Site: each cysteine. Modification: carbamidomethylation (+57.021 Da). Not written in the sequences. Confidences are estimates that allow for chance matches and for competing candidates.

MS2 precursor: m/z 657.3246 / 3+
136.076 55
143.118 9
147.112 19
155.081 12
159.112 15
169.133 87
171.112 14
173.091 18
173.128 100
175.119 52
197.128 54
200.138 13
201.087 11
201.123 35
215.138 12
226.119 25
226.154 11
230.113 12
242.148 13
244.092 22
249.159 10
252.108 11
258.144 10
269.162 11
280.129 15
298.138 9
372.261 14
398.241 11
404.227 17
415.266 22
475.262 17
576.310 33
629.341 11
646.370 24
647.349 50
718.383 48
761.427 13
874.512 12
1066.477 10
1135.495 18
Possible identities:
#1 SLEDLHNEAGSVAATATQR (prob. 90%)
Calculated mass: 1968.9501 Da | Precursor error: +1.0 ppm | Backbone bonds with an ion: 8 of 18 | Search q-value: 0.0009 | Order taken from the database: S1-L2, E3-G10, S11-V12, T17-Q18
Annotation: 175.119 = y1; 404.227 = y3; 475.262 = y4; 576.310 = y5; 647.349 = y6; 718.383 = y7; 201.123 = b2; 1066.477 = b10; 629.341 = y6-H2O; 1135.495 = b11-H2O; 173.128 = a2; 143.118 = internal VA-CO; 155.081 = internal AT-H2O; 171.112 = internal VA; 173.091 = internal AT; 201.087 = internal EA; 230.113 = internal TQ; 242.148 = internal VAA; 244.092 = internal NE; 252.108 = internal HN; 258.144 = internal SVA

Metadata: The proteins were cleaved with trypsin. Fragmented by HCD.